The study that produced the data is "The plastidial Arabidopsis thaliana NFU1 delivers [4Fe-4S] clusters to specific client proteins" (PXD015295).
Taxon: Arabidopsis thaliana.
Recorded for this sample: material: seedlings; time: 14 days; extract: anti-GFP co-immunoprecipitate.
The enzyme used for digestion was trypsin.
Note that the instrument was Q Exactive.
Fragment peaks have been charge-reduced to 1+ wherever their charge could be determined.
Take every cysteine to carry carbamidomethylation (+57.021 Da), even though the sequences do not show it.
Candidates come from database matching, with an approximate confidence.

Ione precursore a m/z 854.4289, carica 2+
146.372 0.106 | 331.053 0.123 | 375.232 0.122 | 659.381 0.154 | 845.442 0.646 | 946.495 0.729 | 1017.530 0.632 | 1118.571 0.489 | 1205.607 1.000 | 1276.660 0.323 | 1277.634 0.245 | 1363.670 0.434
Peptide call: VSSASASTATGEAAAAVTR
Confidence in the match: 0.99
Mods: none | Formula: C68H118N22O29 | Monoisotopic mass: 1706.8435 Da | Bond coverage: 9 of 18 | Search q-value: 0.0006 | Residues the ladder does not order: V1-A4, G11-E12, V17-R19
Interpreted peaks: 375.232 [y3], 659.381 [y7], 845.442 [y9], 946.495 [y10], 1017.530 [y11], 1118.571 [y12], 1205.607 [y13], 1276.660 [y14], 1363.670 [y15]